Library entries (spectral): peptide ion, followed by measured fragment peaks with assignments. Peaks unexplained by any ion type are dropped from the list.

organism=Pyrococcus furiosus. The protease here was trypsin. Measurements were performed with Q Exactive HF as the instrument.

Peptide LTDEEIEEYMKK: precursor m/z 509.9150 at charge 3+
[129.103,100] (y1-H2O)
[130.087,8] (y1-NH3)
[136.076,46] (immonium Y)
[147.113,24] (y1)
[187.144,18] (a2)
[215.139,31] (b2)
[275.209,32] (y2)
[328.118,7] (int. TDE-H2O)
[346.126,9] (int. TDE)
[374.122,27] (int. DEE)
[406.251,14] (y3)
[422.157,11] (int. EEY)
[569.314,23] (y4)
[698.355,16] (y5)
[827.398,35] (y6)
[940.481,23] (y7)
Reliability: 0.99

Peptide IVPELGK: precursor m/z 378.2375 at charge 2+
[129.102,18] (y1-H2O)
[130.086,10] (y1-NH3)
[147.113,14] (y1)
[185.165,100] (a2)
[199.108,23] (int. PE-CO)
[204.134,35] (y2)
[213.159,15] (b2)
[227.102,52] (int. PE)
[272.161,18] (y5(2+))
[317.219,56] (y3)
[340.186,22] (int. PEL)
[428.253,6] (y4-H2O)
[446.260,7] (y4)
[543.313,60] (y5)
Reliability: 0.99

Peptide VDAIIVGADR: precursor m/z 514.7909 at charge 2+
[175.119,36] (y1)
[185.129,11] (int. AI)
[187.107,16] (a2)
[213.160,10] (int. IV)
[215.102,82] (b2)
[286.139,90] (b3)
[300.154,15] (int. DAI)
[371.227,14] (a4)
[399.228,10] (b4)
[401.176,15] (y4-NH3)
[418.205,45] (y4)
[517.272,66] (y5)
[630.358,100] (y6)
[743.430,28] (y7)
[814.480,24] (y8)
[929.490,11] (y9)
Reliability: 0.99

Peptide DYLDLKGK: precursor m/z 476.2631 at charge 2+
[129.102,55] (y1-H2O)
[130.086,4] (y1-NH3)
[136.076,23] (immonium Y)
[147.113,3] (y1)
[187.108,2] (y2-NH3)
[251.104,100] (a2)
[279.098,12] (b2)
[332.229,12] (y3)
[445.312,13] (y4)
[560.341,16] (y5)
[673.421,20] (y6)
Reliability: 0.99

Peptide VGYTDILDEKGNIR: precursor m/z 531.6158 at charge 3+
[129.102,36] (a2)
[136.076,100] (immonium Y)
[157.098,7] (b2)
[175.119,28] (y1)
[189.088,6] (int. TD-CO)
[193.098,16] (int. GY-CO)
[201.123,35] (int. DI-CO)
[217.081,11] (int. TD)
[221.091,9] (int. GY)
[229.117,16] (int. DI)
[265.118,6] (int. YT)
[288.201,9] (y2)
[472.759,12] (y8(2+))
[473.265,12] (y8(2+) 13C)
[529.304,7] (y9(2+))
[587.363,8] (y5)
[637.333,11] (y11(2+))
[716.403,11] (y6)
[831.431,36] (y7)
[944.514,46] (y8)
[1172.625,7] (y10)
Reliability: 0.99

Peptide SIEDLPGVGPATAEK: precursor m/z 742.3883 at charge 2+
[129.103,6] (y1-H2O)
[155.082,6] (int. PG)
[173.129,100] (a2)
[201.124,57] (b2)
[311.172,3] (int. PGVG)
[312.156,4] (b3-H2O)
[330.168,10] (b3)
[341.182,3] (int. PATA)
[347.192,3] (y3)
[358.161,6] (int. IED)
[427.182,14] (b4-H2O)
[445.193,31] (b4)
[479.264,5] (int. PGVGPA)
[616.332,10] (y6)
[673.353,29] (y7)
[772.425,3] (y8)
[829.437,12] (y9)
[908.487,4] (y10-H2O)
[926.495,91] (y10)
[1154.602,4] (y12)
Reliability: 0.99